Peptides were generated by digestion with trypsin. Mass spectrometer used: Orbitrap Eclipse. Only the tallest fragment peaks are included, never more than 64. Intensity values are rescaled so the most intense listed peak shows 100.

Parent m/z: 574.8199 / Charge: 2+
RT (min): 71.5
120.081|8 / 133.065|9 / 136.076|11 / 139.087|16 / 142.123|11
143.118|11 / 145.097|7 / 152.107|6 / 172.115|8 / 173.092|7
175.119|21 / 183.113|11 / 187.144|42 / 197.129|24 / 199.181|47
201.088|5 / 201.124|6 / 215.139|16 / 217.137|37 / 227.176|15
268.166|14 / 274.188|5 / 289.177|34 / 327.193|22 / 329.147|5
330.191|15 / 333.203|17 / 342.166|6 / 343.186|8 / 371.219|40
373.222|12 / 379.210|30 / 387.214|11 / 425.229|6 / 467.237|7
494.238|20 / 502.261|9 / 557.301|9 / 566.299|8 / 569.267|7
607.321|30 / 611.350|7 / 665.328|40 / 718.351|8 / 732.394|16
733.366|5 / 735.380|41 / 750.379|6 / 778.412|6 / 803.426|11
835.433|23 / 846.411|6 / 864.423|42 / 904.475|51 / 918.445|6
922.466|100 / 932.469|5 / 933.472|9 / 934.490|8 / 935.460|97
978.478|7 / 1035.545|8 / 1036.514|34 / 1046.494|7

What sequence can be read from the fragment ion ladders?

Taking the precursor at m/z 574.8199 with its charge of 2+, we get a neutral mass of 1147.625 Da.

From the C-terminus, the y series, with water plus one proton (19.018) as its origin:
y1 175.119: +156.101 = R
y3 373.222: +198.103 = a gap (could be P + T, in either order)
y4 502.261: +129.039 = E
y5 665.328: +163.067 = Y
y6 778.412: +113.084 = L/I
y7 835.433: +57.021 = G
y8 922.466: +87.033 = S
y9 1035.545: +113.079 = L/I
From the last y ion to the whole peptide (MH+): 113.09 = L/I

Together the steps give LLSGLYE<198.103>R, with each open stretch written as its mass. L is written for L/I.

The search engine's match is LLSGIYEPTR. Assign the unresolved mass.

The gap of 198.103 is PT, calculated 198.100.
Calculated mass 1147.624 Da; observed 1147.625 Da.

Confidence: firm, 99%
Peak identities: 136.076 = immonium Y, 175.119 = y1, 199.181 = a2, 227.176 = b2, 373.222 = y3, 502.261 = y4, 665.328 = y5, 778.412 = y6, 835.433 = y7, 922.466 = y8, 1035.545 = y9
Probably co-isolated: LTAEQLDGFR/2 at m/z 575.30, with 215.139 = b2, 379.210 = y3, 494.238 = y4, 607.321 = y5, 735.380 = y6, 864.423 = y7, 935.460 = y8, 1036.514 = y9